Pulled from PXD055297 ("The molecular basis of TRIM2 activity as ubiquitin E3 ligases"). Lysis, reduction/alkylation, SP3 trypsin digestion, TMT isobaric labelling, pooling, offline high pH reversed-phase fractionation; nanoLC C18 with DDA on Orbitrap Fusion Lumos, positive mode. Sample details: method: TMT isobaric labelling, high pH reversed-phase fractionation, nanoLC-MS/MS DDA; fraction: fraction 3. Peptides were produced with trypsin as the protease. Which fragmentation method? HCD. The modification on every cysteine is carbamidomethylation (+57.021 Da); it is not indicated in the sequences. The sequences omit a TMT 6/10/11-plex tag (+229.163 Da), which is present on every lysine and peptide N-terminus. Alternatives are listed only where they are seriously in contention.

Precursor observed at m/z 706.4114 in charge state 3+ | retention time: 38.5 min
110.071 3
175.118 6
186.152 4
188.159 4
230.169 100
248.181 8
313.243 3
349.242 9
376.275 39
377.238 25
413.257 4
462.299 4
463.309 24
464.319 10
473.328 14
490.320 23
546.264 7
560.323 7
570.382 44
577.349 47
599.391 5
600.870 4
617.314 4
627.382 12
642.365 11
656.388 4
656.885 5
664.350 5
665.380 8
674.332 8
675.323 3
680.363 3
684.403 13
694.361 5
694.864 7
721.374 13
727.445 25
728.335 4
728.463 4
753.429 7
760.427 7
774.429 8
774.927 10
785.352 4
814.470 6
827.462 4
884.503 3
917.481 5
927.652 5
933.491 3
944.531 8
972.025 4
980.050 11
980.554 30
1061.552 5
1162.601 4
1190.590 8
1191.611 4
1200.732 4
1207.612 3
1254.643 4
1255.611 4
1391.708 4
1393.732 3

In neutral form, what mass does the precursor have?
Neutral mass: 2116.212 Da; formula: (m/z − 1.00728) × 3.

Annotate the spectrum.
- y1 +K, 376.275
- y2 +P, 473.328
- y3 +P, 570.382
- y4 +K, 927.652
- y4++, 464.319
- y7 +GSE, 1200.732
- y7++, 600.870
- y10++ +GPV, 727.445
- y12++ +SS, 814.470
- b4, 664.350
- b5 +G, 721.374
- b7 +PV, 917.481
- b9 +GS, 1061.552
- b10 +E, 1190.590
- b11++ +K, 774.429
- a2, 462.299
- a10, 1162.601
- cleaved tag, 230.169
- b11++ isotope, 774.927

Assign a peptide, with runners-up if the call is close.
PYSSGPVGSEKPPK (0.99)

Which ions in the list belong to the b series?
b4, b5, b7, b9, b10 and b11.

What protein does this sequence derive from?
Kalirin (Kalrn, A2CG49, Mus musculus), residues 2236 to 2249.